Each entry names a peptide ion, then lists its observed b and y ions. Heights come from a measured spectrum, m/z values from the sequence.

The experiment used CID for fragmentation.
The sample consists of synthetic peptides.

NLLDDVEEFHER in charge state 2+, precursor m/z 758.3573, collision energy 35
1175.4963  100 [y9+]
846.3741  98 [y6+]
717.3315  73 [y5+]
644.7938  51 [y10++]
1060.4694  50 [y8+]
588.2518  47 [y9++]
588.2889  47 [y4+]
945.4424  46 [y7+]
441.2205  42 [y3+]
670.3406  39 [b6+]
701.3359  37 [y11++]
1288.5804  28 [y10+]
341.2183  23 [b3+]
571.2722  21 [b5+]
456.2453  16 [b4+]
1212.5531  15 [b10+]
671.3015  14 [b11++]
928.4258  14 [b8+]
1341.5957  13 [b11+]
1075.4943  12 [b9+]
304.1616  12 [y2+]
799.3832  11 [b7+]
228.1343  8 [b2+]
606.7802  6 [b10++]
473.2249  6 [y7++]
1401.6644  1 [y11+]

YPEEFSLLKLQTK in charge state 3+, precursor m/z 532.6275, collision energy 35
716.9059  100 [y12++]
668.3796  33 [y11++]
603.8583  14 [y10++]
489.3031  10 [y4+]
617.3981  7 [y5+]
539.3370  6 [y9++]
261.1234  5 [b2+]
465.8028  4 [y8++]
730.4822  4 [y6+]
365.7447  3 [y6++]
519.2086  2 [b4+]
866.3931  2 [b7+]
390.1660  2 [b3+]
309.2027  1 [y5++]
376.2191  1 [y3+]
979.4771  1 [b8+]
930.5983  1 [y8+]
753.3090  1 [b6+]
725.3848  1 [b12++]
248.1605  1 [y2+]
422.2867  1 [y7++]
674.8610  1 [b11++]
666.2770  1 [b5+]
843.5662  1 [y7+]
1077.6666  1 [y9+]
245.1552  1 [y4++]
1206.7092  1 [y10+]
554.2897  1 [b9++]
610.8317  1 [b10++]
1107.5721  1 [b9+]
1220.6561  1 [b10+]

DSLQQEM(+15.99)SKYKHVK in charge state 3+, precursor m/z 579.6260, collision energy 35
711.3639  100 [y11++]
647.3347  76 [y10++]
767.9059  64 [y12++]
795.8827  41 [b13++]
518.7841  12 [y8++]
746.3484  9 [b12++]
383.2401  6 [y3+]
203.0663  5 [b2+]
674.3984  5 [y5+]
316.1503  4 [b3+]
511.3351  4 [y4+]
445.2664  4 [y7++]
444.2089  4 [b4+]
701.3101  3 [b6+]
583.3054  3 [y9++]
246.1812  2 [y2+]
802.4934  2 [y6+]
677.8190  2 [b11++]
811.4219  2 [y13++]
401.7503  1 [y6++]
889.5254  1 [y7+]
1226.5358  1 [b10+]
613.7715  1 [b10++]
337.7029  1 [y5++]
572.2675  1 [b5+]
848.3455  1 [b7+]
1063.4724  1 [b9+]
935.3775  1 [b8+]
256.1712  1 [y4++]
1354.6307  1 [b11+]
1165.6034  1 [y9+]
1036.5608  1 [y8+]
1293.6620  1 [y10+]
192.1237  1 [y3++]
1421.7206  1 [y11+]

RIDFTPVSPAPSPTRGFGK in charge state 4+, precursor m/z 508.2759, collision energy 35
557.8038  100 [y11++]
466.5894  65 [y14+++]
601.3198  41 [y12++]
401.2156  24 [y12+++]
458.7480  23 [b8++]
699.3804  23 [y14++]
633.3355  23 [b5+]
372.2050  18 [y11+++]
415.2320  16 [b7++]
650.8541  13 [y13++]
365.6978  10 [b6++]
532.2878  7 [b4+]
829.4567  7 [b7+]
317.1714  6 [b5++]
473.7589  5 [y9++]
283.8241  3 [y8+++]
916.4887  3 [b8+]
542.7929  2 [b10++]
385.2194  1 [b3+]
609.6564  1 [b17+++]
509.2774  1 [y10++]
625.3317  1 [y18+++]
549.2947  1 [y16+++]
564.3253  1 [y5+]
425.2325  1 [y8++]
434.2385  1 [y13+++]
730.3882  1 [b6+]
204.1343  1 [y2+]
270.1924  1 [b2+]
749.9042  1 [y15++]
560.6337  1 [b16+++]
316.1750  1 [y9+++]
849.4577  1 [y8+]
628.6636  1 [b18+++]
381.7165  1 [y7++]
880.9520  1 [y17++]
762.4257  1 [y7+]
823.4385  1 [y16++]
840.4468  1 [b16++]
587.6370  1 [y17+++]
147.1128  1 [y1+]
591.3193  1 [b11++]
1013.5414  1 [b9+]
222.4625  1 [y6+++]